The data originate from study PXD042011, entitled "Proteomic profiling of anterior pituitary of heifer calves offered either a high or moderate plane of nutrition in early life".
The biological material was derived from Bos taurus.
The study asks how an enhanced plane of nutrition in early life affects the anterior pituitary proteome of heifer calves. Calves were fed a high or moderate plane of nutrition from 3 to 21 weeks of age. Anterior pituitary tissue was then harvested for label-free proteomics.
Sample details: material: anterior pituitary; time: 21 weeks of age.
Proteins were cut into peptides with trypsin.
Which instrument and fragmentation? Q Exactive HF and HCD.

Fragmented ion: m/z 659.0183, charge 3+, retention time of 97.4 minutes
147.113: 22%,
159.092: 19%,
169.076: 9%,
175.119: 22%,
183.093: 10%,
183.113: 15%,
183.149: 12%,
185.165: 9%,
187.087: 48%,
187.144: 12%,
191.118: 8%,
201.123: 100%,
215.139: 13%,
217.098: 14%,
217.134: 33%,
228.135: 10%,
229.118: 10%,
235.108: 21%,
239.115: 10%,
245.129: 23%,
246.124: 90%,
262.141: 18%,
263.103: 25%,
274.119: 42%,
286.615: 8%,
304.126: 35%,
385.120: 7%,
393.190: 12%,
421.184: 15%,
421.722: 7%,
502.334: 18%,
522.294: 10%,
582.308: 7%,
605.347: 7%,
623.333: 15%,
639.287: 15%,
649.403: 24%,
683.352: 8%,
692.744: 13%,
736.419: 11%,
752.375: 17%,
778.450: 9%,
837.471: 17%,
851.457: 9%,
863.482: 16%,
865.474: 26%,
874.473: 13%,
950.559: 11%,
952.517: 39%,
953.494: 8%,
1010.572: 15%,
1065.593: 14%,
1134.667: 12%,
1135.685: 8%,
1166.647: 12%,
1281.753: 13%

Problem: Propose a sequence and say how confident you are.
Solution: SWPEGHFAIITLTFIDK (near certain, 99%)

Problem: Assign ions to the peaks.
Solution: [(147.113, "y1+"), (159.092, "imm(W)"), (246.124, "a2+"), (262.141, "y2+"), (274.119, "b2+"), (421.184, "b7++"), (522.294, "y4+"), (623.333, "y5+"), (639.287, "internal PEGHFA"), (736.419, "y6+"), (837.471, "y7+"), (851.457, "y15++"), (950.559, "y8+"), (1134.667, "y10+"), (1281.753, "y11+")]

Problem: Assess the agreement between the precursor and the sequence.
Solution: Compared with the calculated m/z (659.0156), the error amounts to +4.0 ppm.